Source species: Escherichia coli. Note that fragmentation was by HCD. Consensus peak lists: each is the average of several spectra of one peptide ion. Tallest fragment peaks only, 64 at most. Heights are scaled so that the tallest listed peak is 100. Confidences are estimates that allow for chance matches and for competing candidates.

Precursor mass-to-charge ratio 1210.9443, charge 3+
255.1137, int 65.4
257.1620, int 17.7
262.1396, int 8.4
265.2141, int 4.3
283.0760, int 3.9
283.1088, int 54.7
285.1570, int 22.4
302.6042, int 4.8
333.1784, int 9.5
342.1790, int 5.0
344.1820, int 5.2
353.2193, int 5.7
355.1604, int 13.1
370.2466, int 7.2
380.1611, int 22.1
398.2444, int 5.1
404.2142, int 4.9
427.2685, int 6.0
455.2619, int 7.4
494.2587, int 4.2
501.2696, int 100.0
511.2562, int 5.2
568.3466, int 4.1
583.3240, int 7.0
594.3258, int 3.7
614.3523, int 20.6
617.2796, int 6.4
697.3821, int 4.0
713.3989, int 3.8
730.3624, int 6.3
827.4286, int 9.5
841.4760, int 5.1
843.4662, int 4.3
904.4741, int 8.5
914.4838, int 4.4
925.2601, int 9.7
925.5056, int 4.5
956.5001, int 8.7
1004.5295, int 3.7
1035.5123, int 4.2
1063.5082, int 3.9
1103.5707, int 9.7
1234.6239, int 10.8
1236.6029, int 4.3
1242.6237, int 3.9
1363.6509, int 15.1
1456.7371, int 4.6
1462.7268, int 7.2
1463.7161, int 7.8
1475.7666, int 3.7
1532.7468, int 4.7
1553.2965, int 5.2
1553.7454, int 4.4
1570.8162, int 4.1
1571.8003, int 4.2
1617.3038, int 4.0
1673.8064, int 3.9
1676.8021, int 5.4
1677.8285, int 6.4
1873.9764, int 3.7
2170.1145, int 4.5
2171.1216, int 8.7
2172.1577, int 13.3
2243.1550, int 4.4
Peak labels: y5+ 501.2696; b4+ 285.1570; y6+ 614.3523; a4+ 257.1620; y12+ 1363.6509; int(PAAD) 355.1604; y11+ 1234.6239; y10+ 1103.5707; y3+ 333.1784; y9+ 956.5001; y2+ 262.1396; y13+ iso1 1463.7161; b6+ 455.2619; y13+ 1462.7268; a5+ 370.2466; y15+ iso1 1677.8285; a6+ 427.2685; int(IPAA) 353.2193; y15+ 1676.8021; y8+ 841.4760; b5+ 398.2444; y4+ 404.2142; b15+ 1456.7371; b21++ 1035.5123; b7+ 568.3466; y30++ 1617.3038; b8+ 697.3821; y31++ 1673.8064
Match: GGGIIGLEMGTVYHALGSQIDVVEMFDQVIPAADK [99%]
Matched intensity: 51% | Protein: Dihydrolipoyl dehydrogenase (lpdA, P0A9P0) | Order not shown by the fragments: G1-I4, M9-A15, L16-I20, Q28-V29, D34-K35